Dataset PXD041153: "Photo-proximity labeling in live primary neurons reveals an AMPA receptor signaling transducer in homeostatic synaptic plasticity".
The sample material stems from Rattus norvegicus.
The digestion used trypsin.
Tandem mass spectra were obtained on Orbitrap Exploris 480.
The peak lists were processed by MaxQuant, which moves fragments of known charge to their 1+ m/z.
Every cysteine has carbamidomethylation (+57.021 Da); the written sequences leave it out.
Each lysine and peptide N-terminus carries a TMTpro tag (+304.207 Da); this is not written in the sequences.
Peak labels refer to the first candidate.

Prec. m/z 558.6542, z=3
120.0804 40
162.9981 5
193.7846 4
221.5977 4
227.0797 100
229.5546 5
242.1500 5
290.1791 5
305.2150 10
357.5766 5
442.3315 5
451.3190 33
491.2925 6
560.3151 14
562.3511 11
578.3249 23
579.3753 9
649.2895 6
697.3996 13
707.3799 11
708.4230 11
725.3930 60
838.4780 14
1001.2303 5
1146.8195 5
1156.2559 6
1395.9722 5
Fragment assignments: 120.0804 [imm(F)], 242.1500 [LQ internal], 305.2150 [whole tag], 451.3190 [y1], 491.2925 [b1], 560.3151 [b2-H2O], 562.3511 [y2-NH3], 578.3249 [b2], 579.3753 [y2], 697.3996 [a3], 707.3799 [b3-H2O], 708.4230 [y3], 725.3930 [b3], 838.4780 [b4]
Possible peptides:
#1 WSFLQEQK: 99%
Formula: C66[13C]14H122N14[15N]4O20
Calculated monoisotopic mass: 1672.9434 Da
Matched intensity: 62%
Backbone bonds with an ion: 7 of 7
Observed mass: 1672.941 Da